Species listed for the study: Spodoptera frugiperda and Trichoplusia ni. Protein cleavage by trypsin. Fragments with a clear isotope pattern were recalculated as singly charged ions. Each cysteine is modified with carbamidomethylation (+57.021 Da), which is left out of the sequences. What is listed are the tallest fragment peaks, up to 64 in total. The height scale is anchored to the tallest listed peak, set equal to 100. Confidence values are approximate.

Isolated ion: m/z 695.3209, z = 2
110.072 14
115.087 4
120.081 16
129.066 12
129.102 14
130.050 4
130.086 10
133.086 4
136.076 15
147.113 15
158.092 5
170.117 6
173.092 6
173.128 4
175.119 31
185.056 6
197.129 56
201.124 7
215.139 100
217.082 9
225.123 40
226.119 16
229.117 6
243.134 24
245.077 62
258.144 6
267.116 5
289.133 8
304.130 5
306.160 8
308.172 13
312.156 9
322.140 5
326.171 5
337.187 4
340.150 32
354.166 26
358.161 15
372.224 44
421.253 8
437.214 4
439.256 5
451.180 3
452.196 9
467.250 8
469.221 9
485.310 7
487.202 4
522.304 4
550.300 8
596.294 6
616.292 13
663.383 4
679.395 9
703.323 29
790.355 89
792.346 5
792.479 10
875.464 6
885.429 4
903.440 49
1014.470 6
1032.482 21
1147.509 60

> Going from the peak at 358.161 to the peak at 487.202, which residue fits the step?
Observed difference: 129.041. Matching residue: glutamate (E). Residue mass: 129.043.

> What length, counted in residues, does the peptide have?
It contains 11 residues.

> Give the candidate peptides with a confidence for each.
EIDELSSFYMR
Match confidence: 99%

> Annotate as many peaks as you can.
- 175.12: y(1)
- 306.16: y(2)
- 469.22: y(3)
- 616.29: y(4)
- 703.32: y(5)
- 790.36: y(6)
- 903.44: y(7)
- 1032.48: y(8)
- 1147.51: y(9)
- 243.13: b(2)
- 358.16: b(3)
- 487.20: b(4)
- 158.09: y(1)-NH3
- 289.13: y(2)-NH3
- 452.20: y(3)-NH3
- 885.43: y(7)-H2O
- 1014.47: y(8)-H2O
- 225.12: b(2)-H2O
- 340.15: b(3)-H2O
- 215.14: a(2)
- 173.13: int(LS-CO)
- 201.12: int(LS)
- 217.08: int(DE-CO)
- 229.12: int(ID)
- 245.08: int(DE)
- 304.13: int(SSF-H2O)
- 322.14: int(SSF)
- 120.08: imm(F)
- 136.08: imm(Y)

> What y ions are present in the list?
y1, y2, y3, y4, y5, y6, y7, y8 and y9.

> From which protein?
Uncharacterized protein LOC126911233 isoform X1 (LOC126911233, A0A9R0DSZ2, Spodoptera frugiperda), residues 272 to 282 (shared; other genes: 2).